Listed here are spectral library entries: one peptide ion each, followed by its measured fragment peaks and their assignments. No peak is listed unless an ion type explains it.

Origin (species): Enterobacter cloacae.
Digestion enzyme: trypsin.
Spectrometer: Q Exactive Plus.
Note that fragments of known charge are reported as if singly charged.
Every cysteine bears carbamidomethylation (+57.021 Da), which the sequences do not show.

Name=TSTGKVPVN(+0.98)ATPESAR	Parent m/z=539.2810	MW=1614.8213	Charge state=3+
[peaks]
158.093 / 0.03 (y1-NH3),
159.077 / 0.04 (int TG),
161.092 / 0.20 (a2),
169.134 / 0.04 (int VP-CO),
171.077 / 0.03 (b2-H2O),
173.092 / 0.03 (int AT),
175.119 / 0.13 (y1),
186.124 / 0.06 (int GK),
189.088 / 0.15 (b2),
197.128 / 0.05 (int VP),
199.108 / 0.05 (int TP),
287.172 / 0.05 (int TGK),
330.670 / 0.04 (y6^2),
333.189 / 0.07 (y3),
386.241 / 0.12 (int TGKV),
462.234 / 0.08 (y4),
475.254 / 0.02 (b5),
559.285 / 1.00 (y5),
574.324 / 0.09 (b6),
660.334 / 0.17 (y6),
731.370 / 0.22 (y7),
829.370 / 0.05 (y8-NH3),
846.401 / 0.34 (y8),
945.467 / 0.03 (y9),
1024.519 / 0.02 (y10-H2O),
1025.498 / 0.04 (y10-NH3),
1042.519 / 0.45 (y10)
ID confidence: very high, 99%